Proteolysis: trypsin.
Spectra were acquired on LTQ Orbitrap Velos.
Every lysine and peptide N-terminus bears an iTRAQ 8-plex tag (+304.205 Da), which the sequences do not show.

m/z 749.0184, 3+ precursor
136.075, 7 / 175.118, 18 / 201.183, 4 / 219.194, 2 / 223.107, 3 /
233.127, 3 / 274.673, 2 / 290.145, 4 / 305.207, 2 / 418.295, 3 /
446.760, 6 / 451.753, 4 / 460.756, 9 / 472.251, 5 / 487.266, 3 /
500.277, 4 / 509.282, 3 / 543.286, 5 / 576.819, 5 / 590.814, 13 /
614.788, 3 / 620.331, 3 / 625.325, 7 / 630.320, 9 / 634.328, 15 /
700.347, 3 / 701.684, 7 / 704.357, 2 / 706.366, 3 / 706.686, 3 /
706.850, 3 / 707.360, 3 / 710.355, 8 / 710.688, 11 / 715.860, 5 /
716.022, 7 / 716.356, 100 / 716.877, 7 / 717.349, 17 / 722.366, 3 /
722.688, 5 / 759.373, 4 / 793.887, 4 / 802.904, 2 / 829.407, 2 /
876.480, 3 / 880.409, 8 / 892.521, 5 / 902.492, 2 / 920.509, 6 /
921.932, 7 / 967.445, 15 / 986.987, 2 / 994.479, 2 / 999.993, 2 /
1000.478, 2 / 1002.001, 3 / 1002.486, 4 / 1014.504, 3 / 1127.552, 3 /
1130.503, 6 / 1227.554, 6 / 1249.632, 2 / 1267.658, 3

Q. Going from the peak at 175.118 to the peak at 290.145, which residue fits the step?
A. Delta = 115.027; match: aspartate (D) (residue mass 115.027).

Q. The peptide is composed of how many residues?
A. Its length is 17 residues.

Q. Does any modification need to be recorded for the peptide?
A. Yes: phosphorylation on S15.

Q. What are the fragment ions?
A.
716.356 → prec-H3PO4^3
175.118 → y1
717.349 → y7-H3PO4
967.445 → y9-H3PO4
634.328 → b9^2
590.814 → b8^2
630.320 → y6-H3PO4
460.756 → b6^2
880.409 → y8-H3PO4
625.325 → b9-H2O^2
136.075 → imm Y
1130.503 → y10-H3PO4
1227.554 → y11-H3PO4
920.509 → b6
715.860 → b10^2
543.286 → y5-H3PO4
472.251 → y4-H3PO4
759.373 → b11^2
451.753 → b6-H2O^2
290.145 → y2
793.887 → b12-H2O^2
500.277 → b7-H2O^2
1267.658 → b9
706.850 → b10-H2O^2
509.282 → b7^2
829.407 → b13-H2O^2
902.492 → b6-H2O
986.987 → b16-H3PO4^2
274.673 → b2^2
802.904 → b12^2
1249.632 → b9-H2O

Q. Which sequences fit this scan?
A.
- SRPSSTPYSYSSALS[Phospho]DR | 90%
- SRPSSTPYSYSS[Phospho]ALSDR | 10%
Same sequence; the site is what is uncertain.

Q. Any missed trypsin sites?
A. It has none.